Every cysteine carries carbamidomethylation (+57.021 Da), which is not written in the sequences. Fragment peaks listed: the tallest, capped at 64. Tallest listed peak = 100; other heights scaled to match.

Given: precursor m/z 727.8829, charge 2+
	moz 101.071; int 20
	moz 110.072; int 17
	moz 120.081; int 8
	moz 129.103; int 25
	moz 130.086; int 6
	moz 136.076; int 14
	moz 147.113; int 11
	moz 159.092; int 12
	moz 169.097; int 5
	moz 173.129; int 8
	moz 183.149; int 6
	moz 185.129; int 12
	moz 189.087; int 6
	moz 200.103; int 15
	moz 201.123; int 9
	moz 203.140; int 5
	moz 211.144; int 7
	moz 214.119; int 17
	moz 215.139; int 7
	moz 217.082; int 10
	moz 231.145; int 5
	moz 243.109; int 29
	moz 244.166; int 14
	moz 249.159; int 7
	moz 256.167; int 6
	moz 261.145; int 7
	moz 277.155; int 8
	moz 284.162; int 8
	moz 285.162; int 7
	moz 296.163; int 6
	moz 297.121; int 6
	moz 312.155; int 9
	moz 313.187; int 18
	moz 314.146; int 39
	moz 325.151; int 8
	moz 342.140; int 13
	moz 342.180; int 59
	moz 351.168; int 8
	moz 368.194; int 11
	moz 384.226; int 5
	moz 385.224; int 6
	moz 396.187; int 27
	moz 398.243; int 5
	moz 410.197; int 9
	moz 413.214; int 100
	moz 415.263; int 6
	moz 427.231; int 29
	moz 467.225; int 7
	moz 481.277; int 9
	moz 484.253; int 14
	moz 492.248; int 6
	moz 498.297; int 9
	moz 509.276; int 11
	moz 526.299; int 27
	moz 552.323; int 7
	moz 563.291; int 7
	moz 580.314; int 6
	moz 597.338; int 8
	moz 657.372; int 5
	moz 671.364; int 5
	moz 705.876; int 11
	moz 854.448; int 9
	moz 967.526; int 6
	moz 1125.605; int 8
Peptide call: DTISAITHQLNNK [fairly confident]
Molecular formula: C61H103N19O22
Theoretical neutral mass: 1453.7525 Da
Mass error: -0.9 ppm
Share of listed intensity explained: 15%
Protein: DNA-directed RNA polymerase III subunit RPC8 (RPC25, P35718)
Neutral mass: 1453.751 Da
Stretches of unproven order: D1-T2, S4-A5, T7-N12
Annotation: 101.071 Imm-Q, 110.072 Imm-H, 129.103 y1-H2O, 130.086 y1-NH3, 147.113 y1, 189.087 a2, 217.082 b2, 312.155 b3-H2O, 854.448 y7, 967.526 y8, 1125.605 y10

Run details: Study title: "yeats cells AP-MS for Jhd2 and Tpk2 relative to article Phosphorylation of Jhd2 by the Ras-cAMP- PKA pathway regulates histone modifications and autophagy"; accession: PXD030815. The sample is from Saccharomyces cerevisiae. Sample conditions: material: affinity-purified protein complexes from cell lysate; medium: YPD rich medium; time: grown to OD600 1.0; extract: anti-FLAG or IgG bead affinity purification, on-bead trypsin digest. Proteins were subjected to digestion with trypsin. Fragmentation: HCD; instrument: Q Exactive HF.